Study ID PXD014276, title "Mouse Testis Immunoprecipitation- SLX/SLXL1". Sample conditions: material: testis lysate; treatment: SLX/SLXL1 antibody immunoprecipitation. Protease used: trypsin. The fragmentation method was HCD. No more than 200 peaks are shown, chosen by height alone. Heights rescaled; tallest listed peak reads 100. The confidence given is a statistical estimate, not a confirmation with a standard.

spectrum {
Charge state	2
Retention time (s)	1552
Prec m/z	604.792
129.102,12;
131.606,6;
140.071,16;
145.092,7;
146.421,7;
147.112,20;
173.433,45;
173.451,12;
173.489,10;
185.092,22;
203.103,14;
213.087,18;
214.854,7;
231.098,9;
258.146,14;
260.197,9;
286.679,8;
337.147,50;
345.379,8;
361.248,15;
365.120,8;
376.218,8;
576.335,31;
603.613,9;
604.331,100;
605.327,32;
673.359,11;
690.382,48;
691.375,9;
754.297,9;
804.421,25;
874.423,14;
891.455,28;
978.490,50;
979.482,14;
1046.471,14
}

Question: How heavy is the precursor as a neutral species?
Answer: 1207.569 Da, obtained as 2 × (m/z − 1.00728).

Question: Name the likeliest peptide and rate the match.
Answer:
* ETSSNNSQTLK (99%)

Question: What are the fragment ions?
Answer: 147.11: y1+, 260.20: y2+, 361.25: y3+, 576.34: y5+, 690.38: y6+, 804.42: y7+, 891.46: y8+, 978.49: y9+, 231.10: b2+, 129.10: y1-H2O+, 673.36: y6-NH3+, 874.42: y8-NH3+, 213.09: b2-H2O+, 203.10: a2+

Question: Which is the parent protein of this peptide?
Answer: Intraflagellar transport protein 122 homolog (Ift122, Q6NWV3), residues 1067 to 1077.

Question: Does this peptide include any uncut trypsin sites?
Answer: It has none.